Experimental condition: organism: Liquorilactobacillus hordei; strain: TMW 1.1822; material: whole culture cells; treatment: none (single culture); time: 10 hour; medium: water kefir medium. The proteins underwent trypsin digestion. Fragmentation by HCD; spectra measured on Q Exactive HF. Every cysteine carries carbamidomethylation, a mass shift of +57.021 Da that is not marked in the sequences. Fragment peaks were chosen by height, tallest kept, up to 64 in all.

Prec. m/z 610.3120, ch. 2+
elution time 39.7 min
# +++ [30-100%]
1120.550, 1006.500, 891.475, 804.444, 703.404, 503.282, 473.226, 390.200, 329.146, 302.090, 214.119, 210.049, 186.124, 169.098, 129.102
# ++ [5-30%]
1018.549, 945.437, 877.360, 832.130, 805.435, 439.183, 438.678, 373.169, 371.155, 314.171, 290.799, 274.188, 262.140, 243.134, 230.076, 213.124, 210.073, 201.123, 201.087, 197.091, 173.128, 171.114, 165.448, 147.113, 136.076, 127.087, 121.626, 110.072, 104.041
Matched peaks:
ion	m/z
y1 +K	147.113
y2 +D	262.140
y3 +Q	390.200
y4 +L	503.282
y6 +TV	703.404
y7 +T	804.444
y8 +S	891.475
y9 +D	1006.500
y10 +N	1120.550
b2 +VN	214.119
b3 +D	329.146
y1-H2O	129.102
y3-NH3	373.169
b2-NH3	197.091
a2	186.124
internal TV-CO	173.128
internal TV	201.123
internal ND	230.076
Interpretation: VNDSTTVLQDK
Est. probability: 99%
Mods: none
Matched intensity: 63%
Backbone bonds with an ion: 9 of 10
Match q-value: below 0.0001
Precursor neutral mass: 1218.609 Da